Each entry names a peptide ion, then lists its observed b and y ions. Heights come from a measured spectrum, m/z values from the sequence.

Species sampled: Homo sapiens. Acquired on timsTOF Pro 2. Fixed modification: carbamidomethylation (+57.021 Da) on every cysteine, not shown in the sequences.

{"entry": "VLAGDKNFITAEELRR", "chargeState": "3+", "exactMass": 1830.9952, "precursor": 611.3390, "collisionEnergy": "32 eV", "mass_to_charge": [222.656,387.217,573.347,624.838,630.335,688.886,746.399,774.910,810.429,866.971,874.474], "relInt": [37.0,74.1,37.0,89.8,19.4,35.2,34.3,25.9,100.0,63.9,9.3], "label": ["y3^2","y6^2","y4","y10^2","b12^2","y11^2","y12^2","y13^2","y14^2","y15^2","y7"]}

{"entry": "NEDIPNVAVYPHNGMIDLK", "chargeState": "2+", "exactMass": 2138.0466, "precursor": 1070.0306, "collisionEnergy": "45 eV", "mass_to_charge": [260.197,359.120,375.224,472.204,488.308,676.370,683.299,782.368,853.405,952.473,1024.524,1115.537,1187.588,1286.656,1349.648,1357.693,1520.713,1570.805,1667.857], "relInt": [96.5,67.2,81.1,37.9,17.2,91.4,19.0,39.6,56.9,39.6,100.0,34.5,68.9,82.8,22.4,44.8,17.2,17.2,62.1], "label": ["y2","b3","y3","b4","y4","y6","b6","b7","b8","b9","y9","b10","y10","y11","b12","y12","b14","y14","y15"]}

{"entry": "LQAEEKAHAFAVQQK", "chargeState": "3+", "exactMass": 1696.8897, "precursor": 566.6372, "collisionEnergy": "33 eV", "mass_to_charge": [242.150,275.171,313.187,403.230,464.754,502.298,573.336,598.807,628.841,648.341,693.362,699.367,720.404,728.881,776.399,791.441,907.463,928.500,999.537,1125.569,1196.606], "relInt": [84.0,29.3,36.0,73.3,69.3,17.3,13.3,36.0,86.7,34.7,30.7,74.7,16.0,100.0,49.3,73.3,14.7,45.3,60.0,32.0,65.3], "label": ["b2","y2","b3","y3","y8^2","y4","y5","b11^2","y11^2","b12^2","y12^2","b6","y6","y13^2","b14^2","y7","b8","y8","y9","b10","b11"]}

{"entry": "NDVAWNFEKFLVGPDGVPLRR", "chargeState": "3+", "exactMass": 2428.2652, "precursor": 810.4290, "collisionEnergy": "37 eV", "mass_to_charge": [230.077,329.146,349.227,400.183,483.778,533.312,541.357,552.759,586.262,626.293,663.388,697.447,700.305,727.436,791.957,809.407,812.474,865.491,909.526,922.513,966.548,1015.552,1051.071,1100.605,1128.084,1158.118,1463.732], "relInt": [10.9,45.6,22.8,44.6,40.6,68.3,22.8,22.8,12.9,19.8,22.8,10.9,47.5,10.9,41.6,22.8,22.8,69.3,58.4,100.0,25.7,49.5,61.4,26.7,46.5,23.8,10.9], "label": ["b2","b3","y6^2","b4","y9^2","y10^2","y4","b9^2","b5","b10^2","y12^2","y6","b6","y13^2","y14^2","b14^2","y7","y15^2","y8","y16^2","y9","y17^2","y18^2","y19^2","b20^2","y20^2","b12"]}

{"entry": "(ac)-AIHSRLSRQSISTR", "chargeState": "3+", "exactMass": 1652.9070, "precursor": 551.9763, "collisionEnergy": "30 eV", "mass_to_charge": [175.119,276.167,451.230,546.307,645.865,646.365,691.373,714.395,770.937,847.474], "relInt": [40.5,19.1,64.1,51.1,100.0,51.1,29.8,38.2,59.5,29.8], "label": ["y1","y2","b4","b9^2","y11^2","b11^2","y6","y12^2","y13^2","y7"]}

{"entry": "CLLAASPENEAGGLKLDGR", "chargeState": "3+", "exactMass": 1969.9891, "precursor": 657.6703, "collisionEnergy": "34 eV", "mass_to_charge": [232.140,274.122,387.206,458.243,460.251,565.302,588.346,629.823,678.349,721.865,757.384,815.473,886.510,1015.553,1129.596,1355.691], "relInt": [34.6,29.5,100.0,46.1,71.8,66.7,14.1,66.7,65.4,25.6,28.2,12.8,38.5,12.8,14.1,15.4], "label": ["y2","b2","b3","b4","y4","y11^2","y5","y12^2","y13^2","y14^2","y15^2","y8","y9","y10","y11","y13"]}

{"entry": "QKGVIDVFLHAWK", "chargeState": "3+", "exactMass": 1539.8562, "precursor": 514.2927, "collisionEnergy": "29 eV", "mass_to_charge": [271.148,327.690,333.192,404.229,508.272,541.288,654.372,801.441,1015.536,1128.620], "relInt": [36.0,84.3,65.2,60.7,46.1,39.3,100.0,32.6,11.2,61.8], "label": ["y4^2","y5^2","y2","y3","y8^2","y4","y5","y6","y8","y9"]}

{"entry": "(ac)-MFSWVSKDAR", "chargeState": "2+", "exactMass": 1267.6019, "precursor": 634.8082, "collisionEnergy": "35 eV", "mass_to_charge": [246.156,321.127,408.159,489.278,576.310,594.238,675.378,693.307,861.458,948.490,1023.460,1094.498,1095.558], "relInt": [17.6,22.4,60.8,68.8,100.0,9.6,44.0,8.8,40.8,8.0,19.2,20.0,19.2], "label": ["y2","b2","b3","y4","y5","b4","y6","b5","y7","y8","b8","b9","y9"]}